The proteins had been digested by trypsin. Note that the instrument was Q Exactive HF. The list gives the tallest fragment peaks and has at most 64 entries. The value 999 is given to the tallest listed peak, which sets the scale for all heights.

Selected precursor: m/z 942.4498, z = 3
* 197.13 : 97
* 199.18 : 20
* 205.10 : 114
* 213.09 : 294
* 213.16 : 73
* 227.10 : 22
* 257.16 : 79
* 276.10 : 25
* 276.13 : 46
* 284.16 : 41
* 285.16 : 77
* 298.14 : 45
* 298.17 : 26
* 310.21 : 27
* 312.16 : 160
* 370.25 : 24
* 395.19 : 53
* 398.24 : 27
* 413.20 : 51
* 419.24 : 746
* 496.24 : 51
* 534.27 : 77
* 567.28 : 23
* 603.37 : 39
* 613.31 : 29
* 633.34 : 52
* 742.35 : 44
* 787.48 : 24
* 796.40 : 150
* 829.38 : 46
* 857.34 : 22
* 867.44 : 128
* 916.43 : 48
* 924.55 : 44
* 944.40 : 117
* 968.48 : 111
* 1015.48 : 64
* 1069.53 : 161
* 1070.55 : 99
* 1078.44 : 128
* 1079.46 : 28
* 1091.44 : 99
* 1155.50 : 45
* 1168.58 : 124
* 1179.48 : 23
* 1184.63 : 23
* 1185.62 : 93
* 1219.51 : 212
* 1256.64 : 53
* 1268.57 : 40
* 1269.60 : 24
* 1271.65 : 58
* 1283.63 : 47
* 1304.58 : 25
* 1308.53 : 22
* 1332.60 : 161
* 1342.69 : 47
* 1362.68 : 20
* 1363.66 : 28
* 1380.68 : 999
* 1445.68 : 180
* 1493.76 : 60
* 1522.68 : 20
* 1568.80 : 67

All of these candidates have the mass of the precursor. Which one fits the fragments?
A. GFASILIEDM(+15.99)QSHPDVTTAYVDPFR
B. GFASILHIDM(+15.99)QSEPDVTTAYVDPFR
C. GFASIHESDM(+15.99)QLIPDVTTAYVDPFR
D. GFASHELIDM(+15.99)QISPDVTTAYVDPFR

Select C (GFASIHESDM(+15.99)QLIPDVTTAYVDPFR).

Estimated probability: 99%
Assigned peaks: 419.24 is y3, 534.27 is y4, 633.34 is y5, 796.40 is y6, 867.44 is y7, 968.48 is y8, 1069.53 is y9, 1168.58 is y10, 1283.63 is y11, 1380.68 is y12, 1493.76 is y13, 205.10 is b2, 276.13 is b3, 613.31 is b6, 742.35 is b7, 829.38 is b8, 944.40 is b9, 1091.44 is b10, 1219.51 is b11, 1332.60 is b12, 1445.68 is b13, 1015.48 is b19 2+, 1362.68 is y12-H2O, 1363.66 is y12-NH3, 1155.50 is b11-CH4SO, 213.09 is int PD, 276.10 is int M(+15.99)Q, 312.16 is int PDV, 413.20 is int PDVT